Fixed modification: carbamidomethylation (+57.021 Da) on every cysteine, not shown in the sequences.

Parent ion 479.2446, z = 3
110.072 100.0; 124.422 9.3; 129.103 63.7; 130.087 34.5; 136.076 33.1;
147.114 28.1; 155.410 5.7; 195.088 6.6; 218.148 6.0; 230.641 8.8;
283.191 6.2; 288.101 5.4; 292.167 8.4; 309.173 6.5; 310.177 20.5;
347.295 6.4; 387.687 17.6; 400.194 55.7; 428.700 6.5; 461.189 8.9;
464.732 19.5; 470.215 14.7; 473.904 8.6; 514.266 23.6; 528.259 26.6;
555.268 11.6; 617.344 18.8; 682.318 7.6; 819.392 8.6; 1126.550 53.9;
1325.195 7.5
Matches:
1. QRDPQGHHVAYK | confident
Modifications: none; Calculated monoisotopic mass: 1434.7116 Da; Precursor error: +0.2 ppm; Explained intensity: 78%; Bond coverage: 6 of 11; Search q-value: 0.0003; Measured neutral mass: 1434.712 Da
Peak identities:
| m/z | ion |
|---|---|
| 110.072 | immonium H |
| 129.103 | y1-18 |
| 400.194 | b3 |
| 1126.550 | b10 |
| 130.087 | y1-17 |
| 136.076 | immonium Y |
| 147.114 | y1 |
| 528.259 | b9^2+ |
| 310.177 | y2 |
| 617.344 | y5 |
| 470.215 | b8-17^2+ |
| 555.268 | b10-17^2+ |
| 819.392 | b7 |
| 292.167 | y2-18 |
| 682.318 | b6 |
| 195.088 | internal GH |
| 309.173 | y5^2+ |

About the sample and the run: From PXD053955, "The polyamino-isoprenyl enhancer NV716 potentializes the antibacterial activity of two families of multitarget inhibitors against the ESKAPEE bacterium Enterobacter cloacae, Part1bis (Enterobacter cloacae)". Biological source: Enterobacter cloacae. The sample: strain: ATCC 23355; material: cell lysate; extract: streptavidin enrichment of click-labelled proteins. Proteins were cut into peptides with trypsin. The experiment used Q Exactive Plus as its mass spectrometer. Peaks come from MaxQuant's processed lists, in which most multiply charged fragments are given as 1+.